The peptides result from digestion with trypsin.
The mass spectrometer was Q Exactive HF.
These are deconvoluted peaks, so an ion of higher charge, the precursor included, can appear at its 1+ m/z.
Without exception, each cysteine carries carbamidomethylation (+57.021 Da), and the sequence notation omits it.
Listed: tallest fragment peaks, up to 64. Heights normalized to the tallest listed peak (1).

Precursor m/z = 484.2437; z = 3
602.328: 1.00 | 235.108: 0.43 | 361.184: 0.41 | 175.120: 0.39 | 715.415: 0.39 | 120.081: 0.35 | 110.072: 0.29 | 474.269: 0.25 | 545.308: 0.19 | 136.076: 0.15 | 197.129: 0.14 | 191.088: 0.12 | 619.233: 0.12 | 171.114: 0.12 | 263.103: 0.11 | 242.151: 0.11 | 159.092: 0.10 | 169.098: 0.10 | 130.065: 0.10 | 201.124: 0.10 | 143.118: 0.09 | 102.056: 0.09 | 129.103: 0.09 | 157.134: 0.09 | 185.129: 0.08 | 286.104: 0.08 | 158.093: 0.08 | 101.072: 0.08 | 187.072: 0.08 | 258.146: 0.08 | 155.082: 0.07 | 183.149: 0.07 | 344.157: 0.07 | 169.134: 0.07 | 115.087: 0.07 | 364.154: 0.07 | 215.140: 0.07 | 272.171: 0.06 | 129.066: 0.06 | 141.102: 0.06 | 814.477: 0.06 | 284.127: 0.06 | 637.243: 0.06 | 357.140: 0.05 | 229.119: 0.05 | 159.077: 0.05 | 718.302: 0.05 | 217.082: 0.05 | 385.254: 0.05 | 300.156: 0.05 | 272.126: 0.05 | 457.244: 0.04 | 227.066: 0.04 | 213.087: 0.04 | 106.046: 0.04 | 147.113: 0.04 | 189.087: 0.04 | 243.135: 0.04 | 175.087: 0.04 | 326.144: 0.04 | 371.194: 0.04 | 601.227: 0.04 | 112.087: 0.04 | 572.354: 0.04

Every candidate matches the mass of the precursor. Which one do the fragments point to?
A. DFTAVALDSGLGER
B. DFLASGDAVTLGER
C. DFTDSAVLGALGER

Best fit: C
Count of matched b and y ions: 5 for A, 4 for B and 10 for C.

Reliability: 99%
Peak identities:
* 101.07 = int GA-CO
* 102.06 = imm. E
* 112.09 = imm. R-NH3
* 120.08 = imm. F
* 129.07 = int GA
* 143.12 = int AV-CO
* 157.13 = int AL-CO
* 158.09 = y1-NH3
* 159.08 = int SA
* 171.11 = int AV
* 175.12 = y1
* 185.13 = int AL
* 187.07 = int GE
* 189.09 = int TD-CO
* 217.08 = int TD
* 235.11 = a2
* 242.15 = int LGA
* 258.15 = int SAV
* 263.10 = b2
* 300.16 = int LGE
* 344.16 = y3-NH3
* 361.18 = y3
* 364.15 = b3
* 371.19 = int ALGE
* 457.24 = y4-NH3
* 474.27 = y4
* 545.31 = y5
* 602.33 = y6
* 619.23 = b6-H2O
* 637.24 = b6
* 715.42 = y7
* 718.30 = b7-H2O
* 814.48 = y8